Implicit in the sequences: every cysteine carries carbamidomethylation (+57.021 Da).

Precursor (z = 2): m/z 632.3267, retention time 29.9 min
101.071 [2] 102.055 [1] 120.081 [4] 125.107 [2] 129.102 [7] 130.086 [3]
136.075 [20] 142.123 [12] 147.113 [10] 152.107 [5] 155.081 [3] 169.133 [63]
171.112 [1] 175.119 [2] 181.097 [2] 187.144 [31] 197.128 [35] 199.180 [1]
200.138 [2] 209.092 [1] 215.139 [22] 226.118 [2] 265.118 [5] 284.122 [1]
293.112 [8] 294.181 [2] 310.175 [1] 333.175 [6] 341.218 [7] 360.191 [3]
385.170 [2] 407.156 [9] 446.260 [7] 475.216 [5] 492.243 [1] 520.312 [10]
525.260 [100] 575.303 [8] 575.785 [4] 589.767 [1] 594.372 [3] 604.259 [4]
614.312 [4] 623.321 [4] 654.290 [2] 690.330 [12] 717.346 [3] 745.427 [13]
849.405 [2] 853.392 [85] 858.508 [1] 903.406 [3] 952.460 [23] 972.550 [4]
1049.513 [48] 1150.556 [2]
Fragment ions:
  147.113 y1
  333.175 y3
  446.260 y4
  575.303 y5
  690.330 y6
  853.392 y7
  952.460 y8
  1049.513 y9
  525.260 y9++
  1150.556 y10
  575.785 y10++
  215.139 b2
  129.102 y1-H2O
  130.086 y1-NH3
  197.128 b2-H2O
  294.181 b3-H2O
  187.144 a2
  623.321 parent-H2O++
  171.112 internal LG
  360.191 internal PVY
  475.216 internal PVYD
  604.259 internal PVYDE
  717.346 internal PVYDEL
  102.055 imm. E
  136.075 imm. Y
Candidates, best first:
  LTPVYDELGEK | confident
PTMs: none; Matched intensity: 71%; Precursor neutral mass: 1262.639 Da; Residues whose order the peaks leave open: G9-E10

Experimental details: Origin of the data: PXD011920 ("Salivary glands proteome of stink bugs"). Sample details: material: salivary glands (mature females); extract: soluble protein, trypsin digest. Enzymatic digestion was performed using trypsin. Instrument used: Q Exactive Plus.